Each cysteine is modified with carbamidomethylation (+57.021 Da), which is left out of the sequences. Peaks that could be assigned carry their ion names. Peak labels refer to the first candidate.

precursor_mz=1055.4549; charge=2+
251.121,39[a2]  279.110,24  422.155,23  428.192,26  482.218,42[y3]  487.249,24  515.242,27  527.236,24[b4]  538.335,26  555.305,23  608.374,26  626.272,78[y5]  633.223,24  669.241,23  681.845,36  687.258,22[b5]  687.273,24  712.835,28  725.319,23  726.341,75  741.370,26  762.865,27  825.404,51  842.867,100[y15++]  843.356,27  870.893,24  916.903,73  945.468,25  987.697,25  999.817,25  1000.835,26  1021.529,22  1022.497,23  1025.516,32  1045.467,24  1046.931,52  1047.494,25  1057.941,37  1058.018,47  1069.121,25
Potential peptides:
1. MFFTCGPNEAMVVSGFCR: fairly high, 90%
Mods: only the fixed ones
Mass error: +0.6 ppm
Share of listed intensity explained: 22%
Backbone bonds with an ion: 5 of 17
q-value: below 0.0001
Protein: Flotillin-1 (FLOT1, O75955)
Location: 1-18
Organism: Homo sapiens
Measured neutral mass: 2108.895 Da
Order taken from the database: M1-F3, G6-V13, S14-G15, F16-R18

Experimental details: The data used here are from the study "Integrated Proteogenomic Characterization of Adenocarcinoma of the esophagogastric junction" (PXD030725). The sample originates from Homo sapiens. The sample: material: esophagogastric junction tissue. Proteins were cut into peptides with trypsin. These spectra were measured on autoflex.